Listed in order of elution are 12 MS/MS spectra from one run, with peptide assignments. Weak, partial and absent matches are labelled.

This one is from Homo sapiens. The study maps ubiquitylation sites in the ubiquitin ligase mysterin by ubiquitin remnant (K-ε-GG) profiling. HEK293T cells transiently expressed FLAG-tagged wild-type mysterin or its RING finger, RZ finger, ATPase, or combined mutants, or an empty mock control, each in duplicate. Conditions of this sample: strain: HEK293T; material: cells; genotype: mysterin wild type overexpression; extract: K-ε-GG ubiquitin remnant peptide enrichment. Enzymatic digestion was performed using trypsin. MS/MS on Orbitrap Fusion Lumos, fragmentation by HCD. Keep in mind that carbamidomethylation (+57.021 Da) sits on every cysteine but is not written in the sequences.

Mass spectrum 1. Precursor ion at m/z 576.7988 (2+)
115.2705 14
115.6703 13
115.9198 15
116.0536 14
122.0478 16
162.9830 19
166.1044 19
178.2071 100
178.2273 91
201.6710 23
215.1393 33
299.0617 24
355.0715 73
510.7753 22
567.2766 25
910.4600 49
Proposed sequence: ELTK[GG]QYEK
Certainty: possible
Annotation: 910.4600 -> y(6), 215.1393 -> a(2), 567.2766 -> y(4)

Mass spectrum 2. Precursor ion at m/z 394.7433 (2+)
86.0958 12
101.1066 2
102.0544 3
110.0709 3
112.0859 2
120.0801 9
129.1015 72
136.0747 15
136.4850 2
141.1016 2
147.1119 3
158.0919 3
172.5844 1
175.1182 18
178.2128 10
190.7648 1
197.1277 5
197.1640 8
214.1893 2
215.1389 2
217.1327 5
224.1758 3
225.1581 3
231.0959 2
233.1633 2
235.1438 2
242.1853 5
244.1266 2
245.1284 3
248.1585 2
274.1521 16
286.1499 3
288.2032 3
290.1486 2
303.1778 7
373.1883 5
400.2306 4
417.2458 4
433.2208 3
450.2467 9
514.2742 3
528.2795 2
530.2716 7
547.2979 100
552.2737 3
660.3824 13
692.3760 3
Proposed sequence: unidentified

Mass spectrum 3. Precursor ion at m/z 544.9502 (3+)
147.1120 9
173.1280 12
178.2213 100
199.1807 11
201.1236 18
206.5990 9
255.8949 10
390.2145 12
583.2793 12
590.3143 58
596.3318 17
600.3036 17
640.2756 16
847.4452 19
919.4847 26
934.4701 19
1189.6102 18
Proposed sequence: LSGWGNVSK[GG]PSGTTK
Certainty: probable
Annotation: 590.3143 -> y(6), 919.4847 -> y(8), 1189.6102 -> y(11), 201.1236 -> b(2), 173.1280 -> a(2), 147.1120 -> y(1)

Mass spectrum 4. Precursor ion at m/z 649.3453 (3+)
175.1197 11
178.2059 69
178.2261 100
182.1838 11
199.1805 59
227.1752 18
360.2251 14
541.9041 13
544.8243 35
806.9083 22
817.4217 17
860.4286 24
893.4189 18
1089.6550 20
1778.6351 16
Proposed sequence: no confident match

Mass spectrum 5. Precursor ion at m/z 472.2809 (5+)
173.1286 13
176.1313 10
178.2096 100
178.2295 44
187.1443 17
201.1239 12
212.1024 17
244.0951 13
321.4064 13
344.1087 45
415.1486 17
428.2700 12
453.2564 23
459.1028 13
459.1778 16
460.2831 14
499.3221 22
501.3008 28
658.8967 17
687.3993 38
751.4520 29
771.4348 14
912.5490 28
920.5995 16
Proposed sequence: no peptide assigned

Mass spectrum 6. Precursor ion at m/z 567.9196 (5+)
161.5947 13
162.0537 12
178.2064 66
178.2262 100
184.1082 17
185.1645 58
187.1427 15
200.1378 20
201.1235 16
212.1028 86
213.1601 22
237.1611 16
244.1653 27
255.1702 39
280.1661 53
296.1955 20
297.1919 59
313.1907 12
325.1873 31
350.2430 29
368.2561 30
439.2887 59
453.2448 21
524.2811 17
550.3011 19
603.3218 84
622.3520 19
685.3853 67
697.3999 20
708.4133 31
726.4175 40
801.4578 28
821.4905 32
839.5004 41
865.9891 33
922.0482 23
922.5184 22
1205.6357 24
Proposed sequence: unidentified

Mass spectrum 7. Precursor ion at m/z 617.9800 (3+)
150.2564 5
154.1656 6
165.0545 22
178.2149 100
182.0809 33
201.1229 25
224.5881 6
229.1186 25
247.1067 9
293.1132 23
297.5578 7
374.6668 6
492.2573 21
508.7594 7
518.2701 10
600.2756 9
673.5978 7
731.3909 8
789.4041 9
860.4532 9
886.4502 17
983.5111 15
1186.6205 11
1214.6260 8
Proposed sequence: not identified

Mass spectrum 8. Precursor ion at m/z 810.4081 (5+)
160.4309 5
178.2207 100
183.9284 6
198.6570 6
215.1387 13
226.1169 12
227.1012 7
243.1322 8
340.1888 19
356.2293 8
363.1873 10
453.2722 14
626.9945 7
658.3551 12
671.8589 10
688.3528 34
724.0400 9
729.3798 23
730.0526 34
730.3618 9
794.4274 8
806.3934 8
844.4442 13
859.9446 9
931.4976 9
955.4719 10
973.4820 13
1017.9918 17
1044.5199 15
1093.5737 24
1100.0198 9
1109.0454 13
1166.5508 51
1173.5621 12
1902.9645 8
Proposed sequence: unidentified

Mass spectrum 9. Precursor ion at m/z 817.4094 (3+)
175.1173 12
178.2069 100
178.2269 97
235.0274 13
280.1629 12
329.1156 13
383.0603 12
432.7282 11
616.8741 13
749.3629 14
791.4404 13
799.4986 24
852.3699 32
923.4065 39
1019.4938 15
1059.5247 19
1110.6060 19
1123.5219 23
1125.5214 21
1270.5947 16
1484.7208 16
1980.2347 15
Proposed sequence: QVEGK[GG]NPVTIFSLATNEM[Oxidation]WR
Certainty: probable
Annotation: 923.4065 -> y(7), 852.3699 -> y(6), 1123.5219 -> y(9), 1059.5247 -> y(9)-CH4SO, 1270.5947 -> y(10), 1484.7208 -> y(12), 175.1173 -> y(1)

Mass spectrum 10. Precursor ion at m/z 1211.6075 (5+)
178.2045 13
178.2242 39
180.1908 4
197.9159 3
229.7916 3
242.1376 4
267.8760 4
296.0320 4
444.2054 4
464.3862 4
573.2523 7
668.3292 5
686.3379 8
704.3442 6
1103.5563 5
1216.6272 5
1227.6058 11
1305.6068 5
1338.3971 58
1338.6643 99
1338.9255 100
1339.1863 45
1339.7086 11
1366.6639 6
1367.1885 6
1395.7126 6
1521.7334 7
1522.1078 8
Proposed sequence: unassigned

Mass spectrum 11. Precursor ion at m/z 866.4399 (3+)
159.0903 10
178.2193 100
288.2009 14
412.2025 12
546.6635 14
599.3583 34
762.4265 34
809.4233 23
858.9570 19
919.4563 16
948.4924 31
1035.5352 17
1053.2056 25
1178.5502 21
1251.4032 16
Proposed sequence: EKLDQLK[GG]QEFEFWYPVDLR
Certainty: unlikely
Could also be: EK[GG]LDQLKQEFEFWYPVDLR - unlikely
Annotation for the leading candidate: 762.4265 -> y(6), 599.3583 -> y(5), 948.4924 -> y(7), 288.2009 -> y(2), 159.0903 -> imm. W

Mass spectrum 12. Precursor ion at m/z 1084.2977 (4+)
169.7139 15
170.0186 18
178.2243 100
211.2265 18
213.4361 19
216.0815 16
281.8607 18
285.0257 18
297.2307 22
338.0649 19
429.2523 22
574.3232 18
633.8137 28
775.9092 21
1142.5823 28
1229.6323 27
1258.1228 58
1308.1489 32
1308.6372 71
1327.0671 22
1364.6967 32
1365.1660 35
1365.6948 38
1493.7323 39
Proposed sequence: unidentified